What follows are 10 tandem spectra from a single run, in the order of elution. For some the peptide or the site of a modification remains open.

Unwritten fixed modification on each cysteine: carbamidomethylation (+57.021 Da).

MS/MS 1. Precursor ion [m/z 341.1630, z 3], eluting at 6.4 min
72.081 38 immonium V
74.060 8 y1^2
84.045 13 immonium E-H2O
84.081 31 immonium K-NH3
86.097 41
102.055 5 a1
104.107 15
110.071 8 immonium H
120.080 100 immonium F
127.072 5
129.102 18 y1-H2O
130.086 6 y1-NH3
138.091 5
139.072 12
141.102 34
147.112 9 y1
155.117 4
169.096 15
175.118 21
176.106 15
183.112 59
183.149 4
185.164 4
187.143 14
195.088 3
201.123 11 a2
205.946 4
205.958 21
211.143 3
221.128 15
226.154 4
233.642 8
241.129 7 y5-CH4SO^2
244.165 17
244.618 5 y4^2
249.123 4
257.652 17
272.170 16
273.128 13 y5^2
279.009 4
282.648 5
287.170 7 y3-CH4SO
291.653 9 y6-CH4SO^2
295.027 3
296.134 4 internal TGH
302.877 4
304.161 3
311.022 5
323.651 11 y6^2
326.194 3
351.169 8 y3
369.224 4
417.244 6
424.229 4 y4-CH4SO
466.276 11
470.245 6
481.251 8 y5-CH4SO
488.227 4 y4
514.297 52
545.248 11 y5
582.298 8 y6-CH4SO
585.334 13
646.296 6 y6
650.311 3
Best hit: EVFTGHM[Oxidation]GK
Conf.: likely, 70%

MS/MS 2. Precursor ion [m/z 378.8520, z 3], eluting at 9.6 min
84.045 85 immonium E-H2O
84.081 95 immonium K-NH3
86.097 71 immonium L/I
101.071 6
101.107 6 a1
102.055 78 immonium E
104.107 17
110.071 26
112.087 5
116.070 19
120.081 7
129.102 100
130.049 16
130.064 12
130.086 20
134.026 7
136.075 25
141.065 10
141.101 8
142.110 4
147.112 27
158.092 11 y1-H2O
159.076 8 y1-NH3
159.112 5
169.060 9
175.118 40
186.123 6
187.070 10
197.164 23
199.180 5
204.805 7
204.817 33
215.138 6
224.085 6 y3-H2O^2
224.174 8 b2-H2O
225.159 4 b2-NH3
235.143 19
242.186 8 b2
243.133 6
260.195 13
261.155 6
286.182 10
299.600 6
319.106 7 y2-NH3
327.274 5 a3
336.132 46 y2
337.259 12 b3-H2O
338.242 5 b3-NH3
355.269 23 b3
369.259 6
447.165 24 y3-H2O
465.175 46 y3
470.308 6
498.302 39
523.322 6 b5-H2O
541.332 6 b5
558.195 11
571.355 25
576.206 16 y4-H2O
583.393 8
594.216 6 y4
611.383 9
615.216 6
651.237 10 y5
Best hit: KLLEGEECR[Deamidated]
Conf.: possible, 50%

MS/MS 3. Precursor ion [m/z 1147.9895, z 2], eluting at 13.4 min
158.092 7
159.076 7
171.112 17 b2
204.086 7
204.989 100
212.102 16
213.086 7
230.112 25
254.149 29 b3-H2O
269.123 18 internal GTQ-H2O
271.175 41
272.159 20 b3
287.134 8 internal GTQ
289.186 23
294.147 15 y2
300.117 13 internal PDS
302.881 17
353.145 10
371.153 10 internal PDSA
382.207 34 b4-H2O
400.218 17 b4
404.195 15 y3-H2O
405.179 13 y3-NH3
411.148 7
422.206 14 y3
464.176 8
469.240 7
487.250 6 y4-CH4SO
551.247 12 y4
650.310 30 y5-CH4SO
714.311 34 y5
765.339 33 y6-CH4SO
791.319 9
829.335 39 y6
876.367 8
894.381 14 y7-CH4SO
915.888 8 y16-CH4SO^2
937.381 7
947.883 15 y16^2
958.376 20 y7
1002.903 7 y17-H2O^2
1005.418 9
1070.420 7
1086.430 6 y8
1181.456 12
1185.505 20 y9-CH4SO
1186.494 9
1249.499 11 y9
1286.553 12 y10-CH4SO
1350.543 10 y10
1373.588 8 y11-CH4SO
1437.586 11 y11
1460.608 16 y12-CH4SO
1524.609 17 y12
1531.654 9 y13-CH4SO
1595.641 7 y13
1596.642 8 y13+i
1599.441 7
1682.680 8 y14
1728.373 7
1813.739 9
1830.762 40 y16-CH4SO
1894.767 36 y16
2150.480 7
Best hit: LGTQPDSASSTYQEN[Deamidated]YEQM[Oxidation]K as its M+1 isotope
Conf.: probable, 90%
Modified residues: deamidation on N15 and oxidation on M19
Calculated mass: 2292.9692 Da
Bond coverage: 16 of 19
From protein: Methylcrotonoyl-CoA carboxylase beta chain, mitochondrial (Mccc2, Q3ULD5)
Species: Mus musculus
Residues the ladder does not order: L1-G2, P5-D6, M19-K20

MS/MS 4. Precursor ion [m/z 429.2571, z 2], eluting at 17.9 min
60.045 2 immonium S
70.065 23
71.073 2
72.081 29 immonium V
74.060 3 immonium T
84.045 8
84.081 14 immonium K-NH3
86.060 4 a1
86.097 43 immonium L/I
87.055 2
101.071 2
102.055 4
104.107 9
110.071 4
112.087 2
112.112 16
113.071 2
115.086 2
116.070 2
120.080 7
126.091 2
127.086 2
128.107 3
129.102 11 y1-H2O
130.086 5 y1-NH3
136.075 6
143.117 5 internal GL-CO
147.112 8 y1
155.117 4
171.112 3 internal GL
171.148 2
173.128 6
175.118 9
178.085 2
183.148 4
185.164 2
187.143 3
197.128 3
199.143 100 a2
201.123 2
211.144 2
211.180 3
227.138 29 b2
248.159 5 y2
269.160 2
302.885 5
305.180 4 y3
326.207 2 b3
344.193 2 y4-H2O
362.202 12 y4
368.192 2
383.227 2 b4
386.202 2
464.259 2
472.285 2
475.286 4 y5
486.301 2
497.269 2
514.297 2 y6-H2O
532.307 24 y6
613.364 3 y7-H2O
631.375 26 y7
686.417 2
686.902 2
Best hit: [Delta:H(2)C(2)]-SLVGLGGTK
Conf.: probable, 85%
Modified residues: an acetaldehyde adduct on the N-terminus
Calculated mass: 856.5018 Da
Bond coverage: 7 of 8
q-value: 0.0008
From protein: Keratin, type II cytoskeletal 2 epidermal (KRT2, P35908)
Species: Homo sapiens
Residues the ladder does not order: S1-L2

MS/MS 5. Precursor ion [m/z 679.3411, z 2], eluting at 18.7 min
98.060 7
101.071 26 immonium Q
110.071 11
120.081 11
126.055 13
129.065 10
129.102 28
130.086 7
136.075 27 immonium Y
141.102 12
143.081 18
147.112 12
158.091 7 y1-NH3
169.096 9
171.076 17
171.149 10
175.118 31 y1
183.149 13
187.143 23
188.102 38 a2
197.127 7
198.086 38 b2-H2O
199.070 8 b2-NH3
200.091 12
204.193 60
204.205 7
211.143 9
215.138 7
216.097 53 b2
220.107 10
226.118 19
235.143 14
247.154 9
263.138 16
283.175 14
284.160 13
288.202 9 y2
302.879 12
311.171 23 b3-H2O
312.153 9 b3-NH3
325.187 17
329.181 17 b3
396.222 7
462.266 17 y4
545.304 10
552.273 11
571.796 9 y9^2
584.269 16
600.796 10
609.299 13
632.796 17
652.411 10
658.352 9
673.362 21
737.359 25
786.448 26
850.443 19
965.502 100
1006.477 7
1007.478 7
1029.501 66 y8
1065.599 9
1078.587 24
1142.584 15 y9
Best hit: NTLYLQM[Dioxidation]SSLR
Conf.: probable, 85%
Modified residues: dioxidation on M7
Calculated mass: 1356.6708 Da
Bond coverage: 5 of 10
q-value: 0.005
Residues the ladder does not order: N1-T2, Y4-M7

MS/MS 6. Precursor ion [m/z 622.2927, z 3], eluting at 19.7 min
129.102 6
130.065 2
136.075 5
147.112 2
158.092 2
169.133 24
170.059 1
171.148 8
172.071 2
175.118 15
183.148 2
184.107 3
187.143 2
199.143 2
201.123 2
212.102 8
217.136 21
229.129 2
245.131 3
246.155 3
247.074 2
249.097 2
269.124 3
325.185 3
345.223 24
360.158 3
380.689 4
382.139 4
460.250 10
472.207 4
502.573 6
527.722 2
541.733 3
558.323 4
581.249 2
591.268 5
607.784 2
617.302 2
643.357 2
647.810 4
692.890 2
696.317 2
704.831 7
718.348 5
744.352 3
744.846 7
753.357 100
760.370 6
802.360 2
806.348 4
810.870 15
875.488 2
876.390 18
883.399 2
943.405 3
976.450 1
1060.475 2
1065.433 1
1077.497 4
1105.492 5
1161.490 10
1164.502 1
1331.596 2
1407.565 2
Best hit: unknown

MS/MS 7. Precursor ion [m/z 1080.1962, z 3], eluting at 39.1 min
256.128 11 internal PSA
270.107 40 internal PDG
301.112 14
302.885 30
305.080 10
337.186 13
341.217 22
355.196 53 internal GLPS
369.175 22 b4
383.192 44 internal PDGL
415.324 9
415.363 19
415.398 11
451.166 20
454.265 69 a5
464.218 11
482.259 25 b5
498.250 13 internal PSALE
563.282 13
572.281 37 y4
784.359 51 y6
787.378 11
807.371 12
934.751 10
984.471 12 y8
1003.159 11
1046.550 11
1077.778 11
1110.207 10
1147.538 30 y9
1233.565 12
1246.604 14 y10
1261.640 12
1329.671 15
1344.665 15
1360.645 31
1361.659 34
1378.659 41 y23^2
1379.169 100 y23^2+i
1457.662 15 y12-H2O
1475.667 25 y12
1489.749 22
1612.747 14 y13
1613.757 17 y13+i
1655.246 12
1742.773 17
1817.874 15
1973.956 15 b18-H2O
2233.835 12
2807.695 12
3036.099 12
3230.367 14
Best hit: VPDGLPSALEQLYLEHNN[Deamidated]VYTVPDSYFR as its M+1 isotope
Conf.: likely, 80%
Alternative assignments: VPDGLPSALEQ[Deamidated]LYLEHNNVYTVPDSYFR as its M+1 isotope (unlikely, 5%)
From protein: Fibromodulin (Fmod, P50608)
Species: Mus musculus

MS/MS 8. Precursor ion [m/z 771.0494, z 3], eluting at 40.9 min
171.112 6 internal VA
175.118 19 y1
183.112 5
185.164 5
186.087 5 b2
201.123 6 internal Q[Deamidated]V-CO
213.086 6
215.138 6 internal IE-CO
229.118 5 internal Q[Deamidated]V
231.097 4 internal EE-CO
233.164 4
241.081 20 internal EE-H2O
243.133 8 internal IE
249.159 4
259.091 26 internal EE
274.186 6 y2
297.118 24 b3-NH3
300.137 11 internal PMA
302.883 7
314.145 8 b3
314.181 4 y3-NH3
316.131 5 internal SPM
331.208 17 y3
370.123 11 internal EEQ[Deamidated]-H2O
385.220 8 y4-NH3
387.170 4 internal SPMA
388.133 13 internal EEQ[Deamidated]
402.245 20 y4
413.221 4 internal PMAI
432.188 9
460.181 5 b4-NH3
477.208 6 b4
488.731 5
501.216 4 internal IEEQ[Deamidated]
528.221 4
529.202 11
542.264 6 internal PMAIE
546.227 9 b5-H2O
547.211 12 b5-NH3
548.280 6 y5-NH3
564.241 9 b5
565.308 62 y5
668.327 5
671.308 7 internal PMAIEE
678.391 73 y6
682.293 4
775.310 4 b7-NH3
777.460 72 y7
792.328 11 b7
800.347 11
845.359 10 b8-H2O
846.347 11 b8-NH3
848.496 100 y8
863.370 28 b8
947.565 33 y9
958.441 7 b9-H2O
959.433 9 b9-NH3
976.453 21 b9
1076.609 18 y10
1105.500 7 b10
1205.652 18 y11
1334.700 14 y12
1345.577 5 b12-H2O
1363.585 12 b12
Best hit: QGQYSPMAIEEQ[Deamidated]VAVIYAGVR as its M+1 isotope
Conf.: probable, 90%
Modified residues: deamidation on Q12
Calculated mass: 2309.1362 Da
Bond coverage: 18 of 20
From protein: ATP synthase F(1) complex subunit alpha, mitochondrial (Atp5f1a, Q03265)
Species: Mus musculus
Residues the ladder does not order: Q1-G2, P6-M7

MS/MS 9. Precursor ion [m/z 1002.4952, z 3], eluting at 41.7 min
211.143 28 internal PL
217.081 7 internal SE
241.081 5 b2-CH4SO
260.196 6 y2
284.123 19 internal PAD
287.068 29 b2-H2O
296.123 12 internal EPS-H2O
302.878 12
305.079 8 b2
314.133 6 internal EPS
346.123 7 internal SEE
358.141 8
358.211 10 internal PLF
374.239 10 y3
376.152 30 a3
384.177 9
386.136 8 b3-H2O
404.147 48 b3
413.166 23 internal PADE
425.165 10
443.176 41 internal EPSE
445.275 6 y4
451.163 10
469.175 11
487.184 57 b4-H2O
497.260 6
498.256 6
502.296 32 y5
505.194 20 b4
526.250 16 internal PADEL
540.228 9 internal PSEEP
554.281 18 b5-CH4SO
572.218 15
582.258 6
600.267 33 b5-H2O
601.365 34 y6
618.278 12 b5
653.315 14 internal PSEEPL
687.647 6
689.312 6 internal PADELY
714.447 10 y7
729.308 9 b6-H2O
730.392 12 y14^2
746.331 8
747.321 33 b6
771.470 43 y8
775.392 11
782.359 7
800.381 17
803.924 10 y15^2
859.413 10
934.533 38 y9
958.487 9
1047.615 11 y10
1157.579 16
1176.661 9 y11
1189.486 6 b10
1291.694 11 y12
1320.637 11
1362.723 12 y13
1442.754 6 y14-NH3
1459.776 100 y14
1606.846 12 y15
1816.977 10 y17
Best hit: [Acetyl]-M[Oxidation]DVTIEPSEEPLFPADELYGIVGANLK
Conf.: probable, 90%
Modified residues: acetylation on the N-terminus and oxidation on M1
Calculated mass: 3004.4627 Da
Bond coverage: 20 of 26
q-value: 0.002
From protein: Methylcrotonoyl-CoA carboxylase beta chain, mitochondrial (Mccc2, Q3ULD5)
Species: Mus musculus
Residues the ladder does not order: M1-D2, P7-E10, P11-L12, L26-K27

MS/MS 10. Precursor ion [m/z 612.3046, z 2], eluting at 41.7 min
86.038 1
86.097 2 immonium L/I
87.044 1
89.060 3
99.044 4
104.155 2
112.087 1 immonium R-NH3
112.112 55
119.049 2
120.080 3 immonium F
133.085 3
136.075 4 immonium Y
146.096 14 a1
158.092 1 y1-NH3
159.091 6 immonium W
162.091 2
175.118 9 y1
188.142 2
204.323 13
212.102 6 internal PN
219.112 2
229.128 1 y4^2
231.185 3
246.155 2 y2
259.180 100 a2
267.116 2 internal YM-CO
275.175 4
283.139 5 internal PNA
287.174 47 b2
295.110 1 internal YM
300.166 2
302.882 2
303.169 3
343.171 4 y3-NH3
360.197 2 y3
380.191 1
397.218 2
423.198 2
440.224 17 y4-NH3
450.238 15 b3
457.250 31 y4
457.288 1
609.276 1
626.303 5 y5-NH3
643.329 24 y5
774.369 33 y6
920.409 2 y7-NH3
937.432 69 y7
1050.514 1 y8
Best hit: [Delta:H(2)C(2)]-FLYMWPNAR
Conf.: probable, 85%
Modified residues: an acetaldehyde adduct on the N-terminus
Calculated mass: 1222.5957 Da
Bond coverage: 8 of 8
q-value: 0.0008
From protein: Methylcrotonoyl-CoA carboxylase beta chain, mitochondrial (Mccc2, Q3ULD5)
Species: Mus musculus
Residues the ladder does not order: none

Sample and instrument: Species: Mus musculus. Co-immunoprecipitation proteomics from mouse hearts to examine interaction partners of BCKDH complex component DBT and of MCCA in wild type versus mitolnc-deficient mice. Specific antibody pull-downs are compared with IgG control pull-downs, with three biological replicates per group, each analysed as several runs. Sample details: genotype: wild type; treatment: anti-MCCA antibody pull-down. Enzyme: trypsin. MS2 spectra: HCD, acquired on Q Exactive.